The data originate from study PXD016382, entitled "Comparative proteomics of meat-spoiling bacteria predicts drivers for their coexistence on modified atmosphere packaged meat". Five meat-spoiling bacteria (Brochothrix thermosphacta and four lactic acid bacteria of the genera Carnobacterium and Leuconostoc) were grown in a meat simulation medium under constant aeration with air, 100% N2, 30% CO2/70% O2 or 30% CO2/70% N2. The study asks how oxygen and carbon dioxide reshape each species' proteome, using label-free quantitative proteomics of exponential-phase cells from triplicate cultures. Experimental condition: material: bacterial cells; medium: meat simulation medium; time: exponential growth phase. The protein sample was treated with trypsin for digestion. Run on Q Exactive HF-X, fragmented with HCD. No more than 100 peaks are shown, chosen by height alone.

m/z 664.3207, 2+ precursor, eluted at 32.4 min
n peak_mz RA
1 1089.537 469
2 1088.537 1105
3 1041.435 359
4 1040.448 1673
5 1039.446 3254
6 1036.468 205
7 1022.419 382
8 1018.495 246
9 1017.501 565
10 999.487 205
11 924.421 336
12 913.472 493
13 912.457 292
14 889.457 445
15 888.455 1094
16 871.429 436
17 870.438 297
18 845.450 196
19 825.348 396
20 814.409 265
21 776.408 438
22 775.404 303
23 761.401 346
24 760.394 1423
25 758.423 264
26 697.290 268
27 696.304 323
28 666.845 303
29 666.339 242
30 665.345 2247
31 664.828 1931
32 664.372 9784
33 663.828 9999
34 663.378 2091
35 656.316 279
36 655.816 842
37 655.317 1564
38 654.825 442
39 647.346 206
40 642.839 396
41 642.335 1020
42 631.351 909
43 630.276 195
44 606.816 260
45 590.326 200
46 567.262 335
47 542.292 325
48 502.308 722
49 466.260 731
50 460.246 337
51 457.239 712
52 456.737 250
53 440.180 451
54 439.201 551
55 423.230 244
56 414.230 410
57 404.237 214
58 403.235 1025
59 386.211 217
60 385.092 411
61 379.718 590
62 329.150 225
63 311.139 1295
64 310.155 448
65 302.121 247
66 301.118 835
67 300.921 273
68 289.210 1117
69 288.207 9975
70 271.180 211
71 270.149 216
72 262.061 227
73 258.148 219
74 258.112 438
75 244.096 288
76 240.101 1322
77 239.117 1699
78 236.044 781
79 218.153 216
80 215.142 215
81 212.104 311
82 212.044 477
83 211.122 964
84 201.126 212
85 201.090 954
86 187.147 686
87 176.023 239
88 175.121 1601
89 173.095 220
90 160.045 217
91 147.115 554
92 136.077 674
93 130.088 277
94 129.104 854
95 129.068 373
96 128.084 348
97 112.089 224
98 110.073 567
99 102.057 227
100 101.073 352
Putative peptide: (-17.03)-QQAEQEEVDIR
Confidence in the match: secure
Error: +16.3 ppm
Cleavages seen: 9 of 10
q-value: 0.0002
Order not fixed by the main ion series: Q1-Q2
Fragment assignments: 175.121 -> y_1 | 288.207 -> y_2 | 403.235 -> y_3 | 502.308 -> y_4 | 631.351 -> y_5 | 760.394 -> y_6 | 888.455 -> y_7 | 1017.501 -> y_8 | 1088.537 -> y_9 | 240.101 -> b_2 | 311.139 -> b_3 | 440.180 -> b_4 | 697.290 -> b_6 | 271.180 -> y_2-NH3 | 386.211 -> y_3-NH3 | 870.438 -> y_7-H2O | 871.429 -> y_7-NH3 | 999.487 -> y_8-H2O | 1022.419 -> b_9-H2O | 212.104 -> a_2 | 655.317 -> parent-H2O^2 | 173.095 -> internal AE-CO | 201.090 -> internal AE | 258.112 -> internal EQ | 329.150 -> internal QAE | 457.239 -> internal EVDI | 101.073 -> imm Q | 102.057 -> imm E | 112.089 -> imm R-NH3 | 289.210 -> y_2 iso1 | 404.237 -> y_3 iso1 | 655.816 -> parent-H2O^2 iso1 | 656.316 -> parent-H2O^2 iso2 | 761.401 -> y_6 iso1 | 889.457 -> y_7 iso1 | 1089.537 -> y_9 iso1